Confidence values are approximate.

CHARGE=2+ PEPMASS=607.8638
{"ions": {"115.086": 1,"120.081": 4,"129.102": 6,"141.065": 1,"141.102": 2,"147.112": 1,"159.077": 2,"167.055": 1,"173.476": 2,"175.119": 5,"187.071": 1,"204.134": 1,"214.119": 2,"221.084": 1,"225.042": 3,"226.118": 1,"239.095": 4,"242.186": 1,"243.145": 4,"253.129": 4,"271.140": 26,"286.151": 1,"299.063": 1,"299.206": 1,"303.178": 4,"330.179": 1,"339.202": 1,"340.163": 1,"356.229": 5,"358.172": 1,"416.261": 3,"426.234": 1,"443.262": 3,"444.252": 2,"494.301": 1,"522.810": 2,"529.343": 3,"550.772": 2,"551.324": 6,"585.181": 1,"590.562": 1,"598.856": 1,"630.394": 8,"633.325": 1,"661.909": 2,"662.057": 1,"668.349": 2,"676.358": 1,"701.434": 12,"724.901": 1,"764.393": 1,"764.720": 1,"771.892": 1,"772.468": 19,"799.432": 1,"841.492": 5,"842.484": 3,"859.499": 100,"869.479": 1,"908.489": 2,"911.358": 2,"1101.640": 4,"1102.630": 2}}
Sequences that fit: {"LK[+114.0429]SAATLIQR": 0.99}
Theoretical neutral mass: 1213.7143 Da | Explained intensity: 65% | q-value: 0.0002 | Protein match: Unconventional myosin-VIIa (Myo7a, P97479) | Observed mass: 1213.713 Da
Annotation: 175.119 -> y1 +R | 303.178 -> y2 +Q | 416.261 -> y3 +I | 529.343 -> y4 +L | 630.394 -> y5 +T | 701.434 -> y6 +A | 772.468 -> y7 +A | 859.499 -> y8 +S | 1101.640 -> y9 +K[+114.0429] | 551.324 -> y9^2 | 356.229 -> b2 +LK[+114.0429] | 443.262 -> b3 +S | 286.151 -> y2-17 | 841.492 -> y8-18 | 339.202 -> b2-17 | 426.234 -> b3-17 | 598.856 -> precursor-18^2 | 141.065 -> SA-18 internal | 159.077 -> SA internal | 330.179 -> K[+114.0429]S internal

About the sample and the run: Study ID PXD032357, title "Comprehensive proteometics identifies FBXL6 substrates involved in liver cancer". The sample was obtained from Mus musculus. Sample details: material: liver tissue; health: hepatocellular carcinoma. The digest was prepared with trypsin. Mass spectrometer Orbitrap Fusion, fragmentation HCD.